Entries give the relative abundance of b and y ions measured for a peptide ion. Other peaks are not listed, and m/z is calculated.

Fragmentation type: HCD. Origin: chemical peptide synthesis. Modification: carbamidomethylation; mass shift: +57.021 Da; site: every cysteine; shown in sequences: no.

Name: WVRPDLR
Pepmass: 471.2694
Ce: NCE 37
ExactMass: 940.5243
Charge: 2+
mass_to_charge: [175.119, 250.645, 286.155, 288.203, 328.696, 378.230, 403.230, 442.256, 500.283, 539.309, 654.336, 767.420]
height: [243, 4, 40, 999, 9, 17, 12, 102, 108, 4, 591, 15]
annotation: ["y1", "y4^2", "b2", "y2", "y5^2", "y6^2", "y3", "b3", "y4", "b4", "b5", "b6"]

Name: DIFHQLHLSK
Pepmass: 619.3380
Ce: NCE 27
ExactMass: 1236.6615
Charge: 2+
mass_to_charge: [147.113, 229.118, 234.145, 347.229, 376.187, 431.748, 446.227, 484.288, 502.769, 505.283, 513.246, 546.285, 561.825, 597.372, 641.304, 725.430, 754.388, 862.489, 891.447, 1004.531, 1009.558, 1091.563]
height: [146, 284, 553, 307, 46, 581, 225, 263, 189, 999, 176, 340, 241, 201, 186, 358, 250, 430, 328, 323, 260, 57]
annotation: ["y1", "b2", "y2", "y3", "b3", "y7^2", "b7^2", "y4", "b8^2", "y8^2", "b4", "b9^2", "y9^2", "y5", "b5", "y6", "b6", "y7", "b7", "b8", "y8", "b9"]

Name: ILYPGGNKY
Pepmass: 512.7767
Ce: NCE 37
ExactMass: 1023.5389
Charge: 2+
mass_to_charge: [182.081, 227.175, 310.176, 318.161, 390.239, 399.693, 424.219, 456.235, 481.241, 487.292, 538.262, 635.315, 715.377, 798.378, 911.462]
height: [90, 999, 157, 563, 12, 28, 49, 4, 73, 2, 234, 788, 2, 177, 17]
annotation: ["y1", "b2", "y2", "y6^2", "b3", "y7^2", "y3", "y8^2", "y4", "b4", "y5", "y6", "b7", "y7", "y8"]

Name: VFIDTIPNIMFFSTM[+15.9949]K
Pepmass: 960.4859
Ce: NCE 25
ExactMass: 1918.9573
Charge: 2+
mass_to_charge: [147.113, 247.144, 294.148, 360.228, 395.196, 475.255, 482.228, 576.303, 616.296, 629.296, 689.387, 776.365, 907.405, 1231.585, 1344.669, 1445.717, 1560.744]
height: [11, 302, 16, 90, 25, 89, 76, 297, 47, 85, 186, 70, 76, 999, 21, 20, 39]
annotation: ["y1", "b2", "y2", "b3", "y3", "b4", "y4", "b5", "y10^2", "y5", "b6", "y6", "y7", "y10", "y11", "y12", "y13"]

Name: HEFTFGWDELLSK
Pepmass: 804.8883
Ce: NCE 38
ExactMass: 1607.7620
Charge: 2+
mass_to_charge: [147.113, 234.145, 267.109, 347.229, 360.161, 414.177, 460.313, 515.225, 589.356, 662.293, 704.383, 719.315, 890.462, 905.394, 947.483, 1020.421, 1094.552, 1149.464, 1195.599, 1262.548, 1342.668]
height: [290, 619, 999, 256, 74, 177, 131, 125, 88, 86, 69, 180, 24, 119, 94, 222, 46, 300, 59, 98, 71]
annotation: ["y1", "y2", "b2", "y3", "b6^2", "b3", "y4", "b4", "y5", "b5", "y6", "b6", "y7", "b7", "y8", "b8", "y9", "b9", "y10", "b10", "y11"]

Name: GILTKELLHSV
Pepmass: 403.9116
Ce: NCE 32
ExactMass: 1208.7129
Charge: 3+
mass_to_charge: [118.086, 171.113, 205.118, 342.177, 413.245, 455.261, 463.769, 520.311, 568.345, 697.388, 825.483, 926.531]
height: [182, 488, 505, 999, 390, 349, 330, 230, 293, 677, 468, 268]
annotation: ["y1", "b2", "y2", "y3", "y7^2", "y4", "y8^2", "y9^2", "y5", "y6", "y7", "y8"]

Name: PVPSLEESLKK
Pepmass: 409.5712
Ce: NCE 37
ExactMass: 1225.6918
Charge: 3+
mass_to_charge: [147.113, 197.128, 275.208, 294.181, 388.292, 475.324, 604.366, 733.409, 846.493, 933.525]
height: [999, 992, 610, 184, 148, 403, 272, 312, 200, 395]
annotation: ["y1", "b2", "y2", "b3", "y3", "y4", "y5", "y6", "y7", "y8"]

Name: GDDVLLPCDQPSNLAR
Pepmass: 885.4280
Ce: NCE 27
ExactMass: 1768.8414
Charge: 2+
mass_to_charge: [173.056, 175.119, 246.156, 288.083, 359.240, 387.151, 500.235, 530.746, 560.315, 579.272, 613.319, 635.814, 657.368, 692.356, 710.372, 741.890, 785.426, 900.453, 1060.484, 1113.488, 1157.537, 1270.621, 1383.705, 1595.737]
height: [3, 10, 10, 60, 7, 120, 223, 3, 3, 213, 131, 89, 75, 3, 3, 1, 65, 19, 22, 6, 999, 122, 39, 1]
annotation: ["b2", "y1", "y2", "b3", "y3", "b4", "b5", "y9^2", "y5", "y10^2", "b6", "y11^2", "y6", "y12^2", "b7", "y13^2", "y7", "y8", "y9", "b10", "y10", "y11", "y12", "b15"]

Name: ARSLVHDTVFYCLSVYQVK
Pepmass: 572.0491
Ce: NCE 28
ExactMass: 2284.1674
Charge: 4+
mass_to_charge: [147.113, 246.181, 362.205, 374.240, 390.212, 418.747, 440.735, 490.270, 527.330, 537.303, 550.608, 563.804, 636.372, 645.336, 664.389, 723.404, 725.351, 781.893, 825.409, 836.488, 979.532, 996.518, 1126.600, 1289.664]
height: [53, 26, 21, 39, 18, 28, 117, 422, 57, 386, 65, 999, 245, 621, 28, 706, 419, 61, 40, 250, 66, 52, 41, 36]
annotation: ["y1", "y2", "y6^2", "y3", "b7^2", "y7^2", "b8^2", "b9^2", "b5", "y4", "b14^3", "b10^2", "y5", "b11^2", "b6", "y6", "b12^2", "b13^2", "b14^2", "y7", "b9", "y8", "b10", "b11"]

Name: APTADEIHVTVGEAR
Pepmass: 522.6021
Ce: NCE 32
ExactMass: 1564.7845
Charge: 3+
mass_to_charge: [169.097, 175.119, 246.156, 270.145, 341.182, 418.201, 432.220, 434.735, 467.735, 491.277, 518.259, 531.289, 555.799, 585.251, 596.304, 613.312, 632.336, 648.831, 698.336, 699.355, 731.405, 747.881, 835.394, 868.464, 981.548, 1225.617]
height: [315, 125, 380, 86, 17, 82, 346, 331, 20, 176, 25, 218, 65, 29, 16, 290, 968, 564, 47, 999, 531, 135, 30, 453, 52, 25]
annotation: ["b2", "y1", "y2", "b3", "b4", "b8^2", "y4", "y8^2", "b9^2", "y9^2", "b10^2", "y5", "y10^2", "b6", "b12^2", "y11^2", "y6", "y12^2", "b7", "y13^2", "y7", "y14^2", "b8", "y8", "y9", "y11"]